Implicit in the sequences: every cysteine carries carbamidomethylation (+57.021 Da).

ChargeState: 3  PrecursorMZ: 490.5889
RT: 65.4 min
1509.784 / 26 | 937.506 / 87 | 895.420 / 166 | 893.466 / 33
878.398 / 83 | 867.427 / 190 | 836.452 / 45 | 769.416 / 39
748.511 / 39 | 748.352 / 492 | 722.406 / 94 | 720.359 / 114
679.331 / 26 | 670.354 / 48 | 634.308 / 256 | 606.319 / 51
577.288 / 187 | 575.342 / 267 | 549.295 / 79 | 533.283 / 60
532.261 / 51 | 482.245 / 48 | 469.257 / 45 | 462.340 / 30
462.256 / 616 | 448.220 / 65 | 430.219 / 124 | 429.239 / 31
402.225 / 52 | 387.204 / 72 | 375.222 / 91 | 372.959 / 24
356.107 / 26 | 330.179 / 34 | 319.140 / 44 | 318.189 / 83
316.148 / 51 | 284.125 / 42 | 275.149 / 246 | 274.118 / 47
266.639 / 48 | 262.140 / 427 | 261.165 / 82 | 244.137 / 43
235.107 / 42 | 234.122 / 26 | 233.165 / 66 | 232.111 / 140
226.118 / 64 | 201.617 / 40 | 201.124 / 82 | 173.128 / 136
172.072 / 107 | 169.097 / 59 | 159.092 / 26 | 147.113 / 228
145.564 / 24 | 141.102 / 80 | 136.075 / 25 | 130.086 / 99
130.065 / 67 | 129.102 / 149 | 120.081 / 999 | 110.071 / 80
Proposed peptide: RSWFGNFISLDK, probability 0.99
Modified residues: none
Precursor error: -1.0 ppm
Explained intensity: 74%
Bonds covered: 10 of 11
Observed mass: 1468.745 Da
Fragment matches:
F immonium: 120.081
y1-H2O: 129.102
y1-NH3: 130.086
y1: 147.113
W immonium: 159.092
internal GN: 172.072
internal IS-CO: 173.128
internal IS: 201.124
b2: 244.137
y2: 262.140
internal SW: 274.118
internal SLD: 316.148
internal FGN: 319.140
y3: 375.222
a3: 402.225
b3: 430.219
b7++: 448.220
y4: 462.256
a4: 549.295
y5: 575.342
b4: 577.288
a5: 606.319
b5: 634.308
a6: 720.359
y6: 722.406
b6: 748.352
y7: 836.452
a7: 867.427
b7-NH3: 878.398
y8: 893.466
b7: 895.420

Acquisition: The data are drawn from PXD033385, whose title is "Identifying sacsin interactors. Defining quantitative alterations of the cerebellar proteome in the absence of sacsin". Organisms in this study: Homo sapiens and Mus musculus. Proteins were subjected to digestion with trypsin. Which fragmentation method? HCD.